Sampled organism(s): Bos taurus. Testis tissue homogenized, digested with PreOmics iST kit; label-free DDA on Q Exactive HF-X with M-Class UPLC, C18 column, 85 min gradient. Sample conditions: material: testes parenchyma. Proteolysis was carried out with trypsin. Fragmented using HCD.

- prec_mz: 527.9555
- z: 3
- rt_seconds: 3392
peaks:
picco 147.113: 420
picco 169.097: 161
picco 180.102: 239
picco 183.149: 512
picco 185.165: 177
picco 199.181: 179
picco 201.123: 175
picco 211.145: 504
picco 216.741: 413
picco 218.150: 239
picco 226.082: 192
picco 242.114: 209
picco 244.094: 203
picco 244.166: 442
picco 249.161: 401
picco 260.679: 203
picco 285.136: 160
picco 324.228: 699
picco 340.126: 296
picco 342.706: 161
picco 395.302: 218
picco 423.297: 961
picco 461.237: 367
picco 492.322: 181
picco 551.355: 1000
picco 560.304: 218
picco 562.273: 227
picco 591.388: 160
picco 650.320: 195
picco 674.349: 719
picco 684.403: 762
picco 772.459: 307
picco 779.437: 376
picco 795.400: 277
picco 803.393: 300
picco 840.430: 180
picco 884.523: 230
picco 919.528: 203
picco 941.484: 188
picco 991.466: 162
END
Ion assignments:
b4	423.297
y6	674.349
b3	324.228
a2	183.149
b2	211.145
y1	147.113
y4	461.237
y7	803.393
y2	218.150
y5	560.304
a4	395.302
internal-EN	244.094
internal-EN-H2O	226.082
y2-NH3	201.123
y9	991.466
internal-PA	169.097
b6	591.388
Peptide call: PLLVPASTENVNEAK
Conf.: firm, 99%
Error: +2.3 ppm
Matched intensity: 47%
Bond coverage: 10 of 14